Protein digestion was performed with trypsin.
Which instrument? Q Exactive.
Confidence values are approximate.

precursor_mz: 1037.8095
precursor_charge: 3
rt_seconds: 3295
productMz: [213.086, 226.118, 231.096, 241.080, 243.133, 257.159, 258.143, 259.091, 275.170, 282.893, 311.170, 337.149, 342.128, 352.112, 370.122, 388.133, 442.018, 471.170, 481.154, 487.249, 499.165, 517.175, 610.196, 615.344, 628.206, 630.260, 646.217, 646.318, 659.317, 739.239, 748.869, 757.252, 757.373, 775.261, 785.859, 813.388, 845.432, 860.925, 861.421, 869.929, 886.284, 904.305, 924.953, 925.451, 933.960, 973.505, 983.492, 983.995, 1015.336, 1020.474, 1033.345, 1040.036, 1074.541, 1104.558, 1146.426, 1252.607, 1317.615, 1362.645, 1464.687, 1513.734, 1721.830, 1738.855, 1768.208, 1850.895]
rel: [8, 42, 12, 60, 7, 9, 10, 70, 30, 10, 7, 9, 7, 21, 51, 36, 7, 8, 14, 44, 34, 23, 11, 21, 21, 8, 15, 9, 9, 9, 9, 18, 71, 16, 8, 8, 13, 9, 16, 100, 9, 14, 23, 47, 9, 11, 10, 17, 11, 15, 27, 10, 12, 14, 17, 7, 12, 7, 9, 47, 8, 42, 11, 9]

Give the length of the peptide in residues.
26 residues in total.

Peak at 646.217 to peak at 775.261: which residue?
Gap 129.044: glutamate (E), residue mass 129.043.

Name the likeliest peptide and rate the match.
EEEEEEEEIVQPQPVNETQTEKPDQK
How sure: 99%
Alternatives: n/a

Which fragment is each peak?
y2 275.170, y4 487.249, y5 615.344, y7 845.432, y9 1074.541, y11 1317.615, y11^2+ 659.317, y13 1513.734, y13^2+ 757.373, y15 1738.855, y15^2+ 869.929, y16^2+ 933.960, y17^2+ 983.492, y18^2+ 1040.036, y19^2+ 1104.558, y23^2+ 1362.645, b2 259.091, b3 388.133, b4 517.175, b5 646.217, b6 775.261, b7 904.305, b8 1033.345, b9 1146.426, y2-18 257.159, y2-17 258.143, y13-17^2+ 748.869, y15-17 1721.830, y15-18^2+ 860.925, y15-17^2+ 861.421, y16-18^2+ 924.953, y16-17^2+ 925.451, b2-18 241.080, b3-18 370.122, b4-18 499.165, b5-18 628.206, b6-18 757.252, b7-18 886.284, b8-18 1015.336, a2 231.096, internal PD 213.086, internal QP 226.118, internal EI 243.133, internal PVN 311.170, y17^2+ M+1 983.995

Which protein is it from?
Dynein cytoplasmic 1 intermediate chain 2 (DYNC1I2, A0A671YPM8), residues 185 to 210.

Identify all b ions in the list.
b2, b3, b4, b5, b6, b7, b8 and b9.